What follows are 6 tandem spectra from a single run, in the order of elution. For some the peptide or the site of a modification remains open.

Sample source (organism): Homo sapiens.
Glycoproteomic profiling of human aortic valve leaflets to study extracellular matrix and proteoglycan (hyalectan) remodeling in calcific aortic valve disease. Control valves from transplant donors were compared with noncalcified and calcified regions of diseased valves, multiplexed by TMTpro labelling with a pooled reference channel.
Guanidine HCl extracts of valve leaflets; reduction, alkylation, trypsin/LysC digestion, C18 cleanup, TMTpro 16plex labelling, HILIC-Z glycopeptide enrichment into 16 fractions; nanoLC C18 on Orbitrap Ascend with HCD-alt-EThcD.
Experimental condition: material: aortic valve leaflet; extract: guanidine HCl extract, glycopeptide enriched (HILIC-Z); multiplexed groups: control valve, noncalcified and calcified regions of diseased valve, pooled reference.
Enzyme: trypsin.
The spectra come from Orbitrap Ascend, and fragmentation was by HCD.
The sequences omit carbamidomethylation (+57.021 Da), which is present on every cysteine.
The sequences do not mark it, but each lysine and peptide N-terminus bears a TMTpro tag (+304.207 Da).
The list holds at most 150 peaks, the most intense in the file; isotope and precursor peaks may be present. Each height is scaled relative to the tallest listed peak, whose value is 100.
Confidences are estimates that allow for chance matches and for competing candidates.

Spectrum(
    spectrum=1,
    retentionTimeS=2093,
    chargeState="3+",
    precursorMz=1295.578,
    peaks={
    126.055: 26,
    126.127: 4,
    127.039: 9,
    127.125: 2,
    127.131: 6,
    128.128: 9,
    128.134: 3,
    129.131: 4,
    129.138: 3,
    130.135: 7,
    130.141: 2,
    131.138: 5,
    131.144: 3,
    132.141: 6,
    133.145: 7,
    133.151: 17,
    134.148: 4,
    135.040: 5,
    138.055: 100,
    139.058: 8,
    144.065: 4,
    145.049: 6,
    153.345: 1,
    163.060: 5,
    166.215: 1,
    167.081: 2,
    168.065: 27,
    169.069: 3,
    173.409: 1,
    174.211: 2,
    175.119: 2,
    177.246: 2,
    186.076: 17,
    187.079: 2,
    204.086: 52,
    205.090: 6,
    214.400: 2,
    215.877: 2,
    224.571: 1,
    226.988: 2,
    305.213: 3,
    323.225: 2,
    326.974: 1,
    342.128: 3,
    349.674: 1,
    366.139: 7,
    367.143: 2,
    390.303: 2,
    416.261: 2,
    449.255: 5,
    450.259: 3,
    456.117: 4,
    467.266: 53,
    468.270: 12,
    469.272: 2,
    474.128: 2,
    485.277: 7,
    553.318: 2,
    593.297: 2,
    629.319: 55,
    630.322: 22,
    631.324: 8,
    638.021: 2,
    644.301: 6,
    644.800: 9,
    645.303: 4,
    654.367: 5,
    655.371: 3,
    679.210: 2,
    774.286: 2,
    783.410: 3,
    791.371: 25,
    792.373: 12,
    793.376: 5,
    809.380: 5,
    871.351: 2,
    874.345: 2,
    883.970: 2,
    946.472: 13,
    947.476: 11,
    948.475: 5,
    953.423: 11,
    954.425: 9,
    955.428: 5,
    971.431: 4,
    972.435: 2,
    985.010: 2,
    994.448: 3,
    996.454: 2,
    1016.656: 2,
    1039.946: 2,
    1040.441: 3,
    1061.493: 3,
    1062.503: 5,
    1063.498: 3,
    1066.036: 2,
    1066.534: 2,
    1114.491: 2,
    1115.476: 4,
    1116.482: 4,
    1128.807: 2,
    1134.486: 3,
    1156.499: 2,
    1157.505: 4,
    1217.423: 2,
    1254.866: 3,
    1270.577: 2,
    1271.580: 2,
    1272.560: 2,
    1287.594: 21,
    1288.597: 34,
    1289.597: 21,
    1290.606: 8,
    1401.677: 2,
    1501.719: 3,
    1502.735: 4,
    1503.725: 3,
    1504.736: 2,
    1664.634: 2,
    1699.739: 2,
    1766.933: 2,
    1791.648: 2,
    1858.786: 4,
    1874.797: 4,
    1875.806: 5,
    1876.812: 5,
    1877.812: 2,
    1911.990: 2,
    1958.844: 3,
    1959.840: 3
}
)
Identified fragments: y1 at 175.119, y4 at 553.318, y5 at 654.367, HexNAc fragment at 138.055, HexNAc fragment at 144.065, HexNAc-2H2O at 168.065, HexNAc-H2O at 186.076, HexNAc at 204.086, HexHexNAc at 366.139, Y3++ at 985.010, Y4++ at 1066.036, cleaved tag at 305.213, reporter ion at 126.127, reporter ion at 127.125, reporter ion at 127.131, reporter ion at 128.128, reporter ion at 128.134, reporter ion at 129.131, reporter ion at 129.138, reporter ion at 130.135, reporter ion at 130.141, reporter ion at 131.138, reporter ion at 131.144, reporter ion at 132.141, reporter ion at 133.145, reporter ion at 133.151, reporter ion at 134.148, HexNAc fragment 13C at 139.058, HexNAc-2H2O 13C at 169.069, HexNAc-H2O 13C at 187.079, HexNAc 13C at 205.090, HexHexNAc 13C at 367.143, y5 13C at 655.371, Y4++ 13C at 1066.534
Interpretation: QSNLTQHLR, glycosylated (about 2483 Da of glycan, composition uncertain), taking the precursor as the M+1 isotope peak (90%)
Observed mass: 3883.712 Da

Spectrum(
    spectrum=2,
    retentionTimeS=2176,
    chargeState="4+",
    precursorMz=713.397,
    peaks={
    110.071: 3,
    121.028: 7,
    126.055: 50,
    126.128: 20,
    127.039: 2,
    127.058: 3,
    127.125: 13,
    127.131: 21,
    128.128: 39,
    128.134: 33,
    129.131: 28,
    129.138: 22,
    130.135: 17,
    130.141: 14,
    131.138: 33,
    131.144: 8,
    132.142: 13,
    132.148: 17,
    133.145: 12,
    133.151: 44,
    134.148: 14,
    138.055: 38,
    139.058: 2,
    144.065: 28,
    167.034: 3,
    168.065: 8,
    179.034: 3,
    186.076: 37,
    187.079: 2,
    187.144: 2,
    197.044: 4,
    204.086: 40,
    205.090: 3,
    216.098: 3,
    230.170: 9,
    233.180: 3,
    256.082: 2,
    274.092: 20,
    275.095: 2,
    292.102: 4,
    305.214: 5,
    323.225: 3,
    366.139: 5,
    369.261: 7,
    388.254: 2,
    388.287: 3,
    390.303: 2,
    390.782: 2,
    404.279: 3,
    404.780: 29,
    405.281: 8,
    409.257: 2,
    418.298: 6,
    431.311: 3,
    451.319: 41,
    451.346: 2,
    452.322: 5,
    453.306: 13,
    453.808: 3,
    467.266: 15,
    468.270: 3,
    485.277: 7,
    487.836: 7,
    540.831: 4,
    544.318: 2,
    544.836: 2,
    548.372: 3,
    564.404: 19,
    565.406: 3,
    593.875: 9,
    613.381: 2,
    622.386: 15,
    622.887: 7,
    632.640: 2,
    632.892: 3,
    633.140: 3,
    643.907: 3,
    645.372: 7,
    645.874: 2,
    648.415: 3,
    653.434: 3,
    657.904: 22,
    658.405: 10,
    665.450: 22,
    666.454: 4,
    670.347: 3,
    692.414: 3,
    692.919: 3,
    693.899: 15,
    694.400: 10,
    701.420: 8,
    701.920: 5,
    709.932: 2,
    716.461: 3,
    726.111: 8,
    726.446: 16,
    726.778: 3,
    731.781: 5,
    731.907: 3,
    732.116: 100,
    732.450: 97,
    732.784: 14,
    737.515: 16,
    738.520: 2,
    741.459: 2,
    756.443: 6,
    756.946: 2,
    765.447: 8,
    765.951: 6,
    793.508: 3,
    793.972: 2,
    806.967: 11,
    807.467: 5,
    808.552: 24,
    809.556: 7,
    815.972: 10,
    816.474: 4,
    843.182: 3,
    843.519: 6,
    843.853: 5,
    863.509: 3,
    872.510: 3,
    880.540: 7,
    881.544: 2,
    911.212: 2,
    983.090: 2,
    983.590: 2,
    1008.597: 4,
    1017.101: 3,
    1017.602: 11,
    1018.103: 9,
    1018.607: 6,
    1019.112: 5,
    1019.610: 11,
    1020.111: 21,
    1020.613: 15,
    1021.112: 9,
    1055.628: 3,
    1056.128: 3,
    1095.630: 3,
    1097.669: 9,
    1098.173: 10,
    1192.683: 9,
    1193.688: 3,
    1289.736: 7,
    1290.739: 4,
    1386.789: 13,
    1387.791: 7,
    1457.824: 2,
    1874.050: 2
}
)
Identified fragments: y1 at 451.319, y2 at 564.404, y3 at 665.450, y4 at 793.508, y5 at 880.540, y7 at 1008.597, y8 at 1095.630, y9 at 1192.683, y10 at 1289.736, y10++ at 645.372, y11 at 1386.789, y11++ at 693.899, y12 at 1457.824, b1 at 737.515, b1++ at 369.261, b2 at 808.552, b2++ at 404.780, b3++ at 453.306, b6++ at 593.875, b7++ at 622.386, b8++ at 657.904, b9++ at 701.420, b10++ at 765.447, b11++ at 815.972, b12++ at 872.510, y4-H2O++ at 388.254, y5-NH3 at 863.509, b7-H2O++ at 613.381, b9-H2O++ at 692.414, b10-H2O++ at 756.443, b11-H2O++ at 806.967, HexNAc fragment at 138.055, HexNAc fragment at 144.065, HexNAc-2H2O at 168.065, HexNAc-H2O at 186.076, HexNAc at 204.086, NeuAc-H2O at 274.092, NeuAc at 292.102, HexHexNAc at 366.139, Y0+++ at 732.116, Y0++ at 1097.669, int(SQ) at 216.098, cleaved tag at 305.214, reporter ion at 126.128, reporter ion at 127.125, reporter ion at 127.131, reporter ion at 128.128, reporter ion at 128.134, reporter ion at 129.131, reporter ion at 129.138, reporter ion at 130.135, reporter ion at 130.141, reporter ion at 131.138, reporter ion at 131.144, reporter ion at 132.142, reporter ion at 132.148, reporter ion at 133.145, reporter ion at 133.151, reporter ion at 134.148, HexNAc fragment 13C at 139.058, HexNAc-H2O 13C at 187.079, HexNAc 13C at 205.090, NeuAc-H2O 13C at 275.095, b2++ 13C at 405.281, y1 13C at 452.322, b3++ 13C at 453.808, y2 13C at 565.406, b7++ 13C at 622.887, y10++ 13C at 645.874, b8++ 13C at 658.405, y3 13C at 666.454, b9-H2O++ 13C at 692.919, y11++ 13C at 694.400, b9++ 13C at 701.920, Y0+++ 13C at 732.450, Y0+++ 13C2 at 732.784, b1 13C at 738.520, b10-H2O++ 13C at 756.946, b10++ 13C at 765.951, b11-H2O++ 13C at 807.467, b2 13C at 809.556, b11++ 13C at 816.474, y5 13C at 881.544, Y0++ 13C at 1098.173, y9 13C at 1193.688, y10 13C at 1290.739, y11 13C at 1387.791
Interpretation: KAPPPSGASQTIK plus O-linked sugar of composition HexNAc1Hex1NeuAc1 (+656.228 Da), site not determined (90%)
Observed mass: 2849.559 Da

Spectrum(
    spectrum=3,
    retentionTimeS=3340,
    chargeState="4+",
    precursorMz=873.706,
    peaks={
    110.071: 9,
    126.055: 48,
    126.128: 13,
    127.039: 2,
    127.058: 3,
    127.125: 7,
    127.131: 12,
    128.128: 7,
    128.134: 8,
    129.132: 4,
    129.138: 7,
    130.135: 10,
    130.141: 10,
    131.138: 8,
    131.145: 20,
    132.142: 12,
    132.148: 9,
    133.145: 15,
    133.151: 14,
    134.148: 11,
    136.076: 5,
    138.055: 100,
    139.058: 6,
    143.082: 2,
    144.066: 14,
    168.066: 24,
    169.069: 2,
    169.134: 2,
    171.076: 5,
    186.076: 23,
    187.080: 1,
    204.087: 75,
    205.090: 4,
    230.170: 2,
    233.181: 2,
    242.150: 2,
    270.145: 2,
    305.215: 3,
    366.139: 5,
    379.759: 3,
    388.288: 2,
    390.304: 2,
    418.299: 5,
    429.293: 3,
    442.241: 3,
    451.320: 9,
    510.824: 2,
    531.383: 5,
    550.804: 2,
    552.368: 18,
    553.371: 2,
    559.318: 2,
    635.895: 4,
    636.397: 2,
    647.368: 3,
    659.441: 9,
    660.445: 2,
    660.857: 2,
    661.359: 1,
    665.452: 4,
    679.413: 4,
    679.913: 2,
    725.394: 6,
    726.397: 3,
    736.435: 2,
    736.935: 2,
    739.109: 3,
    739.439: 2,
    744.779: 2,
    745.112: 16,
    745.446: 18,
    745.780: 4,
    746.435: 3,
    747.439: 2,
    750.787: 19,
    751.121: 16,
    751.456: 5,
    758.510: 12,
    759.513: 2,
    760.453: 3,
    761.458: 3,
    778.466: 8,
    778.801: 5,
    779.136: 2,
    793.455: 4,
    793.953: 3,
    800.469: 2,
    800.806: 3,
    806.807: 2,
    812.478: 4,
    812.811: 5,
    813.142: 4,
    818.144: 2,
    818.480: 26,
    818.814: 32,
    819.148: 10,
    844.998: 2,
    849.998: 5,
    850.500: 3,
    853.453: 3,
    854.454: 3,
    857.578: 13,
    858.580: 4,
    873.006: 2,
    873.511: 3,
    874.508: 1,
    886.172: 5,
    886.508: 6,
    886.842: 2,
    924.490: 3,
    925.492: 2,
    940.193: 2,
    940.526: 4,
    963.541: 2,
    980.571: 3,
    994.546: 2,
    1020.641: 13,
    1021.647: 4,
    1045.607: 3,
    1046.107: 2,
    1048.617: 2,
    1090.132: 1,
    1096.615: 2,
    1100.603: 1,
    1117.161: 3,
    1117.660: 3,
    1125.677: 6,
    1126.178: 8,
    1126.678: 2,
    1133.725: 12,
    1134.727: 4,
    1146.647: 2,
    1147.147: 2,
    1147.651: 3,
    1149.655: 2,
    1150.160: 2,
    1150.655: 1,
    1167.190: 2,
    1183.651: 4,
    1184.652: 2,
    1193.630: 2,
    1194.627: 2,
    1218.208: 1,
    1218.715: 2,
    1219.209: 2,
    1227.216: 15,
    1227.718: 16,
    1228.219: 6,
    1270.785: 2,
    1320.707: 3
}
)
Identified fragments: y1 at 451.320, y2 at 552.368, y3 at 665.452, y6 at 980.571, y7++ at 559.318, b1 at 418.299, b2 at 531.383, b3 at 659.441, b4 at 758.510, b5 at 857.578, b6 at 1020.641, b7 at 1133.725, b8 at 1270.785, b8++ at 635.895, b9++ at 679.413, b10++ at 736.435, b11++ at 793.455, b12++ at 849.998, y6-NH3 at 963.541, y7-NH3 at 1100.603, y7-NH3++ at 550.804, a1 at 390.304, HexNAc fragment at 138.055, HexNAc fragment at 144.066, HexNAc-2H2O at 168.066, HexNAc-H2O at 186.076, HexNAc at 204.087, HexHexNAc at 366.139, Y0+++ at 750.787, Y1+++ at 818.480, Y2+++ at 886.172, Y3+++ at 940.193, Y0++ at 1125.677, Y1++ at 1227.216, int(LQ) at 242.150, immonium H at 110.071, immonium Y at 136.076, cleaved tag at 305.215, reporter ion at 126.128, reporter ion at 127.125, reporter ion at 127.131, reporter ion at 128.128, reporter ion at 128.134, reporter ion at 129.132, reporter ion at 129.138, reporter ion at 130.135, reporter ion at 130.141, reporter ion at 131.138, reporter ion at 131.145, reporter ion at 132.142, reporter ion at 132.148, reporter ion at 133.145, reporter ion at 133.151, reporter ion at 134.148, HexNAc fragment 13C at 139.058, HexNAc-2H2O 13C at 169.069, HexNAc-H2O 13C at 187.080, HexNAc 13C at 205.090, y2 13C at 553.371, b8++ 13C at 636.397, b3 13C at 660.445, b9++ 13C at 679.913, b10++ 13C at 736.935, Y0+++ 13C at 751.121, Y0+++ 13C2 at 751.456, b4 13C at 759.513, b11++ 13C at 793.953, Y1+++ 13C at 818.814, Y1+++ 13C2 at 819.148, b12++ 13C at 850.500, b5 13C at 858.580, Y2+++ 13C at 886.508, Y2+++ 13C2 at 886.842, Y3+++ 13C at 940.526, b6 13C at 1021.647, Y0++ 13C at 1126.178, Y0++ 13C2 at 1126.678, b7 13C at 1134.727, Y1++ 13C at 1227.718, Y1++ 13C2 at 1228.219
Interpretation: LLQVVYLHSNNITK, glycosylated (about 1241 Da of glycan, composition uncertain) (90%)
Observed mass: 3490.795 Da

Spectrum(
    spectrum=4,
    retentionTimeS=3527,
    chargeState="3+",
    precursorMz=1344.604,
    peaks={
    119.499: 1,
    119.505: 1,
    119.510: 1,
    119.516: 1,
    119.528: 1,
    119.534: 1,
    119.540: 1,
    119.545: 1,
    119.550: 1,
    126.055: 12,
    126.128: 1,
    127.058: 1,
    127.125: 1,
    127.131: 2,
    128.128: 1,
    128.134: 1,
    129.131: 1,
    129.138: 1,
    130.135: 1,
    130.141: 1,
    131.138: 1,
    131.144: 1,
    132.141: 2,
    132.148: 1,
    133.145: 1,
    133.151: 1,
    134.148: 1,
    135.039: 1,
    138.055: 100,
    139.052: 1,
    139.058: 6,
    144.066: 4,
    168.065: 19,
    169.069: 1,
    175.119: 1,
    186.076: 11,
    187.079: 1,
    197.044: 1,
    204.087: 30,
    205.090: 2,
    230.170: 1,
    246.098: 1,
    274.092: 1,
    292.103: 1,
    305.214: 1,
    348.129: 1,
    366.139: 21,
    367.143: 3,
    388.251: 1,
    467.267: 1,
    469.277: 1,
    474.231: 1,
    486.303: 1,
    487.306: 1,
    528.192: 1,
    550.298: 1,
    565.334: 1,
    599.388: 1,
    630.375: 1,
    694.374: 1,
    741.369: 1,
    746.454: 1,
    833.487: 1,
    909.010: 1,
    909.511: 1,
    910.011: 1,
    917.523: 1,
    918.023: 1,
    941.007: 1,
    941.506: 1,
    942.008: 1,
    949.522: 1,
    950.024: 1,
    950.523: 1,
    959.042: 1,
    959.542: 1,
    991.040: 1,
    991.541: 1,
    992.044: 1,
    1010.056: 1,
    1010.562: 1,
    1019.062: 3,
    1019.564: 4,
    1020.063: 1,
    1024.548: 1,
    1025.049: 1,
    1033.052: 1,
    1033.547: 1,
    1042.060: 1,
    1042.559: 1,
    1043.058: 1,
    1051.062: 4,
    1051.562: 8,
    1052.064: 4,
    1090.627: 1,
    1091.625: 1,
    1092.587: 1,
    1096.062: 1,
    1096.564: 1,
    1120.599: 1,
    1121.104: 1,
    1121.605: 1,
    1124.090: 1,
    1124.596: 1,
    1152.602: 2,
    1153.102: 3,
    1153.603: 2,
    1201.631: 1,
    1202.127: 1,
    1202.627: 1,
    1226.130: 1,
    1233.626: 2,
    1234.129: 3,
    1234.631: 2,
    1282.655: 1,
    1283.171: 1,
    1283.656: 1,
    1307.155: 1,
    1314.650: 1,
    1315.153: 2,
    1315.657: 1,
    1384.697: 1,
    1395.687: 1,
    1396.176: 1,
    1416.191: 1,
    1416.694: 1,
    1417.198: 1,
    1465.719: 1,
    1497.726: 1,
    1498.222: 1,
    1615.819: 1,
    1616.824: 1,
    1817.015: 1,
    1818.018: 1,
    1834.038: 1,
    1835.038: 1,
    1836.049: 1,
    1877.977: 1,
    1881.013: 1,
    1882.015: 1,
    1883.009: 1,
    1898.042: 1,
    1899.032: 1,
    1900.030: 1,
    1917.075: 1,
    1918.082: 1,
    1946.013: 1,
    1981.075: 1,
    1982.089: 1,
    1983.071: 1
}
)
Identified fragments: none made
Interpretation: unassigned
Observed mass: 4030.790 Da

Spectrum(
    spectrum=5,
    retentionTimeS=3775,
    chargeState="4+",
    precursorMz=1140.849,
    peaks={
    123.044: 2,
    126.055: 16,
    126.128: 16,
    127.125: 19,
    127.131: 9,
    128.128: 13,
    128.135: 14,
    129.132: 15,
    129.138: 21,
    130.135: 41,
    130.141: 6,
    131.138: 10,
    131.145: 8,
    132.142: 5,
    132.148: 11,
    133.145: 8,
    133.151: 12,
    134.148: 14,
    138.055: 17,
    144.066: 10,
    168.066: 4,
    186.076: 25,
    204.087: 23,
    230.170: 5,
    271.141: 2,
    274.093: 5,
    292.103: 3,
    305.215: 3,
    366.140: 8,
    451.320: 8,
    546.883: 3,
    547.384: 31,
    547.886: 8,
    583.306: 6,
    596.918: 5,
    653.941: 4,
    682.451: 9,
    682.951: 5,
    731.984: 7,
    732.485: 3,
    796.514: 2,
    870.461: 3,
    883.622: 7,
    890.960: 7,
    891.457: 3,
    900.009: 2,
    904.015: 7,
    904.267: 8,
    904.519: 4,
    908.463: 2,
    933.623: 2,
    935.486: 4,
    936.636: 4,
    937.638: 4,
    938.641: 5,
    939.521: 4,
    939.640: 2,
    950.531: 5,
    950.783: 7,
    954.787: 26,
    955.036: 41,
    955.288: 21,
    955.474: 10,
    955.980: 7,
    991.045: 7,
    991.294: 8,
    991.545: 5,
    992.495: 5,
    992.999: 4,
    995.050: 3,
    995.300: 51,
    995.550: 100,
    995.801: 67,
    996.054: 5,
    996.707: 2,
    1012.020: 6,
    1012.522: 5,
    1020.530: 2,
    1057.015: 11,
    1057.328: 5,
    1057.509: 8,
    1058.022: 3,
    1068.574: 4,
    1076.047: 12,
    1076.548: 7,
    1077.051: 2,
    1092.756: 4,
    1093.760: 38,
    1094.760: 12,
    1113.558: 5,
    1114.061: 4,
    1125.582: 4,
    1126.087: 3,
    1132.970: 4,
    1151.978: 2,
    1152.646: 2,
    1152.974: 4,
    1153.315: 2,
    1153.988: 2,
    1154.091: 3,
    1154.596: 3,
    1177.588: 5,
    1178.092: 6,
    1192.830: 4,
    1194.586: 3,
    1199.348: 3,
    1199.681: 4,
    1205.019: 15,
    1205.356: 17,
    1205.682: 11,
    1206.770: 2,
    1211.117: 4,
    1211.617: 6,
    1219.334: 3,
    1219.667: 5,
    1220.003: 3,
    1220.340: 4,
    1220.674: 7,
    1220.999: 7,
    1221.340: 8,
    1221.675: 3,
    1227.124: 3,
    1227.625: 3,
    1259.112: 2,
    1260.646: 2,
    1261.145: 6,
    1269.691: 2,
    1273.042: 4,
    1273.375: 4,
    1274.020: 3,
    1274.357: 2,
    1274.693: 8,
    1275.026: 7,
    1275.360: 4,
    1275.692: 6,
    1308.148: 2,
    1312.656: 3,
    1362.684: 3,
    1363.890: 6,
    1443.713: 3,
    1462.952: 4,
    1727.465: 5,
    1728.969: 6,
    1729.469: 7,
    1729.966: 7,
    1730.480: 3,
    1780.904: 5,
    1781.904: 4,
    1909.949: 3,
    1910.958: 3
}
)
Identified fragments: y1 at 451.320, y2 at 883.622, y3 at 996.707, y4 at 1093.760, y4++ at 547.384, y5 at 1192.830, y5++ at 596.918, y6++ at 653.941, y7 at 1363.890, y7++ at 682.451, y8 at 1462.952, y8++ at 731.984, b2 at 583.306, b5 at 939.521, b13 at 1780.904, b13++ at 890.960, b14 at 1909.949, b14++ at 955.474, b15++ at 1012.020, b16++ at 1076.047, b17++ at 1125.582, b18++ at 1154.091, b19++ at 1211.117, b20++ at 1260.646, HexNAc fragment at 138.055, HexNAc fragment at 144.066, HexNAc-2H2O at 168.066, HexNAc-H2O at 186.076, HexNAc at 204.087, NeuAc-H2O at 274.093, NeuAc at 292.103, HexHexNAc at 366.140, Y0++++ at 904.015, Y1++++ at 954.787, Y0+++ at 1205.019, int(VGN) at 271.141, cleaved tag at 305.215, reporter ion at 126.128, reporter ion at 127.125, reporter ion at 127.131, reporter ion at 128.128, reporter ion at 128.135, reporter ion at 129.132, reporter ion at 129.138, reporter ion at 130.135, reporter ion at 130.141, reporter ion at 131.138, reporter ion at 131.145, reporter ion at 132.142, reporter ion at 132.148, reporter ion at 133.145, reporter ion at 133.151, reporter ion at 134.148, y4++ 13C at 547.886, y7++ 13C at 682.951, y8++ 13C at 732.485, b13++ 13C at 891.457, Y0++++ 13C at 904.267, Y0++++ 13C2 at 904.519, Y1++++ 13C at 955.036, Y1++++ 13C2 at 955.288, b14++ 13C at 955.980, b15++ 13C at 1012.522, b16++ 13C at 1076.548, b16++ 13C2 at 1077.051, y4 13C at 1094.760, b17++ 13C at 1126.087, b18++ 13C at 1154.596, Y0+++ 13C at 1205.356, Y0+++ 13C2 at 1205.682, b19++ 13C at 1211.617, b20++ 13C at 1261.145, b13 13C at 1781.904, b14 13C at 1910.958
Interpretation: YDLSRPTASQLEDELQVGNVPLKK plus O-linked sugar of composition HexNAc1Hex1NeuAc2 (+947.323 Da), site not determined (90%)
Observed mass: 4559.367 Da

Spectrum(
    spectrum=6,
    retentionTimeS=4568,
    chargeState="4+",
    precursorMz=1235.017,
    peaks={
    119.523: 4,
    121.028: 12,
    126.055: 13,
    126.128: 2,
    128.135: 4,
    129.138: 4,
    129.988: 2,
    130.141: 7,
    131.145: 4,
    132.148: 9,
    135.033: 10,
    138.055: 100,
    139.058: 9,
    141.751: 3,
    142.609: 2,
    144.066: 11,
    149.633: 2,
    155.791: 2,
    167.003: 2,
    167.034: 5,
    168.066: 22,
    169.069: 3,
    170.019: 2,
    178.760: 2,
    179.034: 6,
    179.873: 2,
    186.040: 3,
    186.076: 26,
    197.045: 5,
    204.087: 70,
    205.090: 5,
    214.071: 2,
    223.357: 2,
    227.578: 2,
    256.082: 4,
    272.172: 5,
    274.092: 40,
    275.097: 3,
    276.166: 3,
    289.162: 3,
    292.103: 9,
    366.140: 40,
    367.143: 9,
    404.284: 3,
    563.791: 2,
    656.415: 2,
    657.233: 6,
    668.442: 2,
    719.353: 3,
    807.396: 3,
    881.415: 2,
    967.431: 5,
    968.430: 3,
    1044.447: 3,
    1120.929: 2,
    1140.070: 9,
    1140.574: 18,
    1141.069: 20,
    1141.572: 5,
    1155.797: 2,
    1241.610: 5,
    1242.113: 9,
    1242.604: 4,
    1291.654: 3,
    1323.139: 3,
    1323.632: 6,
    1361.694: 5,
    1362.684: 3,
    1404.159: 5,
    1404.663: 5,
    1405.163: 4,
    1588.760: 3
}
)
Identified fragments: y2 at 276.166, b1 at 404.284, b4 at 807.396, b5 at 967.431, b9 at 1361.694, HexNAc fragment at 138.055, HexNAc fragment at 144.066, HexNAc-2H2O at 168.066, HexNAc-H2O at 186.076, HexNAc at 204.087, NeuAc-H2O at 274.092, NeuAc at 292.103, HexHexNAc at 366.140, HexHexNAcNeuAc at 657.233, Y1++ at 1140.070, Y2++ at 1241.610, reporter ion at 126.128, reporter ion at 128.135, reporter ion at 129.138, reporter ion at 130.141, reporter ion at 131.145, reporter ion at 132.148, HexNAc fragment 13C at 139.058, HexNAc-2H2O 13C at 169.069, HexNAc 13C at 205.090, NeuAc-H2O 13C at 275.097, HexHexNAc 13C at 367.143, b5 13C at 968.430, Y1++ 13C at 1140.574, Y1++ 13C2 at 1141.069, Y1++ 13C3 at 1141.572, Y2++ 13C at 1242.113
Interpretation: VCQDCPLLAPLN(+2861.00)DTR (90%)
Elemental formula: C190[13C]7H323N31[15N]2O107S2
Monoisotopic mass: 4936.0465 Da
Observed mass: 4936.039 Da